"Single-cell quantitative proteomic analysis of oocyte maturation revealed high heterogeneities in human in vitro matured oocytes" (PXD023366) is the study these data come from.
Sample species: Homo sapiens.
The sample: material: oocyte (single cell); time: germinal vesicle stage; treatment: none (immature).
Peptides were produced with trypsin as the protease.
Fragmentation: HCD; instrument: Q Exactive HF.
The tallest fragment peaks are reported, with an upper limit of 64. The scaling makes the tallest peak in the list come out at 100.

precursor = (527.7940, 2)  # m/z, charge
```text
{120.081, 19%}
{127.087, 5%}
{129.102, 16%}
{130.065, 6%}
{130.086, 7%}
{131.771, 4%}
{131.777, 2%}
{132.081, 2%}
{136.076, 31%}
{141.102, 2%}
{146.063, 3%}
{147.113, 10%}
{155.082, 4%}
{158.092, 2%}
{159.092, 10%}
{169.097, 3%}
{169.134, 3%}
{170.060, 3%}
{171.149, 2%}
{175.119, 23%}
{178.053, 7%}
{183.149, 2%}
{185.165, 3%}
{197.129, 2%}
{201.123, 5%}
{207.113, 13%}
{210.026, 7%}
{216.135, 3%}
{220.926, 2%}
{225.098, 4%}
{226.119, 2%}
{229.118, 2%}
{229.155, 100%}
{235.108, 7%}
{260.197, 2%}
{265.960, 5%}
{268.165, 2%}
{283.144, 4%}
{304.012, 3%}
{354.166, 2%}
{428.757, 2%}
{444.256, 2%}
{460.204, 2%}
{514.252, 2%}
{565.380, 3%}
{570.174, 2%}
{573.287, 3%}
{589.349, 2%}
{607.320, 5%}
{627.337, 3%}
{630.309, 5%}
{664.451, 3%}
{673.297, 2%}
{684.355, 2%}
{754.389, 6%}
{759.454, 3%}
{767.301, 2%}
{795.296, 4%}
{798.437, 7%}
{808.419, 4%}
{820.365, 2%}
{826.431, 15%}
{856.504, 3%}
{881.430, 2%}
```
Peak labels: b_2 216.135, y_2 229.155, internal-LGP 268.165, b_4 460.204, b_5 573.287, b_6 630.309, a_8 798.437, b_8-H2O 808.419, b_8 826.431
Suggested sequence: SKDELGPVPL
Estimated confidence: 98%
Formula: C47H79N11O16
Monoisotopic mass: 1053.5706 Da
Intensity explained: 34%
Backbone bonds with an ion: 5 of 9
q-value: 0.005
From protein: Mitochondrial ornithine transporter 1 (SLC25A15, Q9Y619)
Position in protein: 203-212
Protein's organism: Homo sapiens
Observed mass: 1053.573 Da
Specificity: one end was not made by the enzyme